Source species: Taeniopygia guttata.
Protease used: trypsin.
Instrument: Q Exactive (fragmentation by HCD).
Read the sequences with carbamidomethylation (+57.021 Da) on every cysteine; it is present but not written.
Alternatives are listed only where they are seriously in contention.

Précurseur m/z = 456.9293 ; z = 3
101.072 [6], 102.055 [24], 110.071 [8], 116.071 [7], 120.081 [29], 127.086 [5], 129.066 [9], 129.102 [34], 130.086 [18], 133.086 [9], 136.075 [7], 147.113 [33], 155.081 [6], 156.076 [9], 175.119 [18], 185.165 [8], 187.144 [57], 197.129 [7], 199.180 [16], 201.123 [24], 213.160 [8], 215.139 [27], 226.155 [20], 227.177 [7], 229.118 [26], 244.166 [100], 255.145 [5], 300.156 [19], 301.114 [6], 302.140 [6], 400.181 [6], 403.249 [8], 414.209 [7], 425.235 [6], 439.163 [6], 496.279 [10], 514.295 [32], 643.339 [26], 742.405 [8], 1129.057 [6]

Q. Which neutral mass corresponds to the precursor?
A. 1367.766 Da, from (m/z − 1.00728) × 3.

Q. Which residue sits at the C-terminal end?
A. K = lysine.

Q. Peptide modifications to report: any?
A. Modifications to report: none.

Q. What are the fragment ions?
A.
ion	m/z
y1	147.113
y2	244.166
y6	643.339
y7	742.405
b2	215.139
b5	514.295
y1-H2O	129.102
y1-NH3	130.086
y2-H2O	226.155
b2-H2O	197.129
b4-H2O	425.235
b5-H2O	496.279
a2	187.144
internal IV-CO	185.165
internal VE-CO	201.123
internal IV	213.160
internal VE	229.118
internal VEA	300.156
internal ENG	301.114
internal VENG	400.181
imm E	102.055

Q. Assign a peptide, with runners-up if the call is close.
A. TIVEALVENGVPK 99%